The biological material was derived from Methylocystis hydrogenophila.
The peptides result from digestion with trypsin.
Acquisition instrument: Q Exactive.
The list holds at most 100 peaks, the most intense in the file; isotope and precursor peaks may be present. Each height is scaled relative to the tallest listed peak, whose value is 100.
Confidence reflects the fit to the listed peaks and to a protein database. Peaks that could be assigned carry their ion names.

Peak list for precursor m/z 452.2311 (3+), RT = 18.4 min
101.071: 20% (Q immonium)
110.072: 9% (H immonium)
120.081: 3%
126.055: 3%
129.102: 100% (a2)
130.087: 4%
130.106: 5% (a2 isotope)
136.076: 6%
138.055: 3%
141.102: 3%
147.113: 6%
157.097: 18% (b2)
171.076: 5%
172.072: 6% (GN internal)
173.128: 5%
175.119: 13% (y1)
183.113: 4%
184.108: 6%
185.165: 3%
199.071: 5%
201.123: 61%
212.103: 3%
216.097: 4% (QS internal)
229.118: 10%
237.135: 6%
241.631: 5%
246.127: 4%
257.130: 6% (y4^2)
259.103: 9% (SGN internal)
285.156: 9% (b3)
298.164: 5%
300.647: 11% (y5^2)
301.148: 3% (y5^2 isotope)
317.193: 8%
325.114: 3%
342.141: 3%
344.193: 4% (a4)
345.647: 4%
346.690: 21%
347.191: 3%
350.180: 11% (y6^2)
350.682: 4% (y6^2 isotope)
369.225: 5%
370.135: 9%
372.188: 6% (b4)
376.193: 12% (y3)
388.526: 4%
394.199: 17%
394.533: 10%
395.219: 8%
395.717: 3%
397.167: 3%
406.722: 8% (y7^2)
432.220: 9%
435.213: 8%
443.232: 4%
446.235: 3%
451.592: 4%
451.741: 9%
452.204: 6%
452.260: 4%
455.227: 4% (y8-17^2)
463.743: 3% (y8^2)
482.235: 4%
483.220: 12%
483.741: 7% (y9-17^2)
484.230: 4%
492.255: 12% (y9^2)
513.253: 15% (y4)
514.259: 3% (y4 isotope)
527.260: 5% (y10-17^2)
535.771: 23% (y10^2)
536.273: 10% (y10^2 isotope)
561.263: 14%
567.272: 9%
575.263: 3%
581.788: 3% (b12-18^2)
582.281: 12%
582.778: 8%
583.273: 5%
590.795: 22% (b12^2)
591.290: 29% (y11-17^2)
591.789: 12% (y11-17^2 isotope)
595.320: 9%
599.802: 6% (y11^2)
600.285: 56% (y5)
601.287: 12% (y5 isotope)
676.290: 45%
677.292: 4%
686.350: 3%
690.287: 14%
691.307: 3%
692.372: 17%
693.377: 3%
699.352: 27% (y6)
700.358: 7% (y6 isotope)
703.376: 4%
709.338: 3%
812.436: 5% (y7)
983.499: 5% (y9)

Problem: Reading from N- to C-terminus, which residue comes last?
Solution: Arginine, R.

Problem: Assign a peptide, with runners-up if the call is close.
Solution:
1. GVQSGNLVSHSNR (0.99)

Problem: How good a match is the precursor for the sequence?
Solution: Calc. m/z 452.2323, error -2.5 ppm.

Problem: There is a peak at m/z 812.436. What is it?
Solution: The m/z 812.436 peak is y7, meaning the last 7 residues (LVSHSNR), charge 1+.